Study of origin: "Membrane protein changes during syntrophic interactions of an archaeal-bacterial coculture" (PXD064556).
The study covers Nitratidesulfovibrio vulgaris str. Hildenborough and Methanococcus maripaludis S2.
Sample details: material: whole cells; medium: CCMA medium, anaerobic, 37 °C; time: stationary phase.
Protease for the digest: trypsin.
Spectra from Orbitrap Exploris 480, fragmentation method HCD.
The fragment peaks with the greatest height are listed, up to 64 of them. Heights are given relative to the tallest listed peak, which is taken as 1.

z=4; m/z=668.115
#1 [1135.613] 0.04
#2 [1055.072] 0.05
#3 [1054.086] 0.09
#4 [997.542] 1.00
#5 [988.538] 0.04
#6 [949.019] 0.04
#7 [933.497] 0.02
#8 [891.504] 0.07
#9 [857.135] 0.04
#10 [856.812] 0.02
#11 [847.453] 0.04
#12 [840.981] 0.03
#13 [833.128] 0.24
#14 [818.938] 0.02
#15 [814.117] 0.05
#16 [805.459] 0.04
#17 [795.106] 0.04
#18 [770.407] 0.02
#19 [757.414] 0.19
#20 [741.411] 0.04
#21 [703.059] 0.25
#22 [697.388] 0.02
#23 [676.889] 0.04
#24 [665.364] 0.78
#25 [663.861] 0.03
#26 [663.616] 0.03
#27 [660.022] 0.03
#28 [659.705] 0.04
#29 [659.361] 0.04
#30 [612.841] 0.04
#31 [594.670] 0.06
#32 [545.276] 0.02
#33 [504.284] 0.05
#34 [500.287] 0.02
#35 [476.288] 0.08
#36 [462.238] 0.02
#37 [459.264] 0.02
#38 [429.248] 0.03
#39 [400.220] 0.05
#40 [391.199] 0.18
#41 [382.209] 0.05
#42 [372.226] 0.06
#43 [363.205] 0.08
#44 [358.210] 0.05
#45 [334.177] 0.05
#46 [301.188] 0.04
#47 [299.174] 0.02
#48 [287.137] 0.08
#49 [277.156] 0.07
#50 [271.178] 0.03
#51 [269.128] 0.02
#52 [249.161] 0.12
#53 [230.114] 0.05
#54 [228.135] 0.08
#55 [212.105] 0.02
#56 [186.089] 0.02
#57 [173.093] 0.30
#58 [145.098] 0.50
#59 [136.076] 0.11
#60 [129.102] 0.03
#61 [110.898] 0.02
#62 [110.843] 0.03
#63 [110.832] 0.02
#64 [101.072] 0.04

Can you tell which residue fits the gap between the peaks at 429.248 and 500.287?
Delta = 71.039; match: alanine (A) (residue mass 71.037).

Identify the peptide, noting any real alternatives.
TAGGLYIPDTAKEKPSRGEVVAAGPGK (prob. 99%)

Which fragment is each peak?
129.102 y(1)-H2O, 136.076 Y immonium, 145.098 a(2), 173.093 b(2), 186.089 int AGG, 212.105 b(3)-H2O, 228.135 int GGL, 230.114 b(3), 249.161 int LY-CO, 269.128 b(4)-H2O, 277.156 int LY, 287.137 b(4), 299.174 int AGGL, 301.188 y(3), 334.177 int GLY, 358.210 y(4), 372.226 a(5), 382.209 b(5)-H2O, 391.199 int GGLY, 400.220 b(5), 429.248 y(5), 500.287 y(6), 545.276 b(6)-H2O, 594.670 y(18)+++, 612.841 y(13)++, 663.616 p-H2O++++, 663.861 p-NH3++++, 665.364 y(20)+++, 676.889 y(14)++, 703.059 y(21)+++, 741.411 y(15)++, 757.414 y(22)+++, 795.106 y(23)+++, 805.459 y(16)++, 814.117 y(24)+++, 833.128 y(25)+++, 840.981 y(17)++, 856.812 y(26)+++, 891.504 y(18)++, 949.019 y(19)++, 988.538 y(20)-H2O++, 997.542 y(20)++, 1054.086 y(21)++, 1135.613 y(22)++

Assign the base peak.
m/z 997.542 represents y(20)++, namely the last 20 residues (PDTAKEKPSRGEVVAAGPGK), charge 2+.

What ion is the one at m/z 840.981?
mz=840.981; ion=y(17)++; description=the last 17 residues (AKEKPSRGEVVAAGPGK), charge 2+

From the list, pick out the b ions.
b2, b3, b4 and b5.